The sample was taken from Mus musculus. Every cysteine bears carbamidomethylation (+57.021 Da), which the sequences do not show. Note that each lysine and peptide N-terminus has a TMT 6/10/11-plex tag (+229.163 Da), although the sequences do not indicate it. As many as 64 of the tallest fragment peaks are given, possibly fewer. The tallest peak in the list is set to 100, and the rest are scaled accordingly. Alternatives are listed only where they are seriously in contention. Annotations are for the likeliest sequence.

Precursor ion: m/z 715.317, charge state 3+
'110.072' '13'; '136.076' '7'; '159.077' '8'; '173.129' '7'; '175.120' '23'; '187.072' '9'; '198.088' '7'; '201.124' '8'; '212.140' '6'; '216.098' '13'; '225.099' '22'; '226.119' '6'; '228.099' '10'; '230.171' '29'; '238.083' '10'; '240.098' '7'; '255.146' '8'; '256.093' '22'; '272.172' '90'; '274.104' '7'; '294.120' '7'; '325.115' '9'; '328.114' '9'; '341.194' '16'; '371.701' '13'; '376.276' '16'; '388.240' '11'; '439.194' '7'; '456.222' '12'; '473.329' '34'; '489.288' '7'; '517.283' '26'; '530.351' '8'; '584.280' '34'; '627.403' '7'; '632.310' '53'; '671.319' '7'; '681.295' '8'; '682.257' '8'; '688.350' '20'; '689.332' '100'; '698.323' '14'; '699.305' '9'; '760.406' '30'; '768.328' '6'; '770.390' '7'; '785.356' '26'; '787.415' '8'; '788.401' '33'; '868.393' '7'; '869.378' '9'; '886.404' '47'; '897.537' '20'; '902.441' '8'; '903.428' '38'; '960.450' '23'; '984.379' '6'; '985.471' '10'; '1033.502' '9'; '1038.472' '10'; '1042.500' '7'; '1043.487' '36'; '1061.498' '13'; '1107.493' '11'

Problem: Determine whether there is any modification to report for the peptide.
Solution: Yes: deamidation on N4, deamidation on N7 and phosphorylation on S17.

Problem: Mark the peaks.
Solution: 175.120 y1 +R, 272.172 y2 +P, 682.257 y6, 984.379 y9 +TSN, 388.240 b2 +GT, 517.283 b3 +E, 632.310 b4 +N[Deamidated], 689.332 b5 +G, 788.401 b6 +V, 903.428 b7 +N[Deamidated], 960.450 b8 +G, 1061.498 b9 +T, 255.146 y2-NH3, 341.194 y3-H3PO4, 456.222 y4-H3PO4, 584.280 y6-H3PO4, 698.323 y7-H3PO4, 785.356 y8-H3PO4, 985.471 y10-H3PO4, 671.319 b5-H2O, 770.390 b6-H2O, 886.404 b7-NH3, 1043.487 b9-H2O, 489.288 a3, 760.406 a6, 1033.502 a9, 159.077 GT internal, 173.129 TV-CO internal, 187.072 AD internal, 201.124 TV internal, 256.093 N[Deamidated]GT-H2O internal, 274.104 N[Deamidated]GT internal, 230.171 cleaved tag

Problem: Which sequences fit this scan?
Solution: GTEN[Deamidated]GVN[Deamidated]GTVTSNGADS[Phospho]PR
Confidence: secure

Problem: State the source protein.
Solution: Translocating chain-associated membrane protein 1 (Tram1, Q91V04), residues 349 to 367.